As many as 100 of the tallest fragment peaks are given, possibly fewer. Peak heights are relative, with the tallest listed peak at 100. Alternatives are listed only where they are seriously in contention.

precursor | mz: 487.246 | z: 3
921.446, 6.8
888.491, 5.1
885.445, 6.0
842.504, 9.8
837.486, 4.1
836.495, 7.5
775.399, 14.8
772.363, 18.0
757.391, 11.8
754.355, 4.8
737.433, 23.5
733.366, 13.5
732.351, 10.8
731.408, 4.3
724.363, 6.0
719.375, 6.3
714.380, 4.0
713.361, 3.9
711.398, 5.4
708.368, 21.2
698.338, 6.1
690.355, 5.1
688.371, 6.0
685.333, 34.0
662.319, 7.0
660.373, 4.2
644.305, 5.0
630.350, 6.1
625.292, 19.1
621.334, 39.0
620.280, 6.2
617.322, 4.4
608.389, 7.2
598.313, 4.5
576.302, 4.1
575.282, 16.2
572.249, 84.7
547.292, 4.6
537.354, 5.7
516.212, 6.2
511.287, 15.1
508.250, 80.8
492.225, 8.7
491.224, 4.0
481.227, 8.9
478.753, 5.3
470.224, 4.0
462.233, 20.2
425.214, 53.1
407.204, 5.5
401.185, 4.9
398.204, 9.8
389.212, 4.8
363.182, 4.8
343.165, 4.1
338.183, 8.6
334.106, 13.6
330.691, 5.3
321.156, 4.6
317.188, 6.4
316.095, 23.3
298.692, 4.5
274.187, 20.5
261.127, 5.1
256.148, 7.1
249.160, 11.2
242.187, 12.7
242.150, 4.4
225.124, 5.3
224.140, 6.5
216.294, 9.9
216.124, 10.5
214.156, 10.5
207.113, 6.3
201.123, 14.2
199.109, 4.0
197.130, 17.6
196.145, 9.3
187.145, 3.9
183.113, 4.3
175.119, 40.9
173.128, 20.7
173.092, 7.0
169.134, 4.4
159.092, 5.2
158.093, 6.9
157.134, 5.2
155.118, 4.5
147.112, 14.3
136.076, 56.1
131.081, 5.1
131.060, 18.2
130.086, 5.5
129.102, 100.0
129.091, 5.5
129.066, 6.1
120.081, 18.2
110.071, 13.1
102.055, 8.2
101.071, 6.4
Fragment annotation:
175.119 y1
338.183 y2
425.214 y3
572.249 y4
685.333 y5
343.165 y5++
772.363 y6
885.445 y7
242.187 b2
575.282 b5
688.371 b6
775.399 b7
888.491 b8
158.093 y1-NH3
321.156 y2-NH3
407.204 y3-H2O
508.250 y4-CH4SO
621.334 y5-CH4SO
708.368 y6-CH4SO
754.355 y6-H2O
511.287 b5-CH4SO
711.398 b7-CH4SO
757.391 b7-H2O
547.292 a5
660.373 a6
316.095 internal EGM[Oxidation]-H2O
334.106 internal EGM[Oxidation]
102.055 imm. E
136.076 imm. Y
Peptide call: LKEGM[Oxidation]LSIM[Oxidation]SYR (confidence 99%)
PTMs: oxidation on M5 and oxidation on M9; Cleavages seen: 8 of 11; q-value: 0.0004; Protein's organism: Homo sapiens; Neutral mass: 1458.716 Da

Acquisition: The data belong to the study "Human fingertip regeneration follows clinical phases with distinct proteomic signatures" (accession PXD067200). Species sampled: Homo sapiens. The sample: material: wound fluid; clinical group: fingertip amputation wound; treatment: silicone finger cap. Enzyme used for proteolysis: trypsin. The instrument was Q Exactive HF.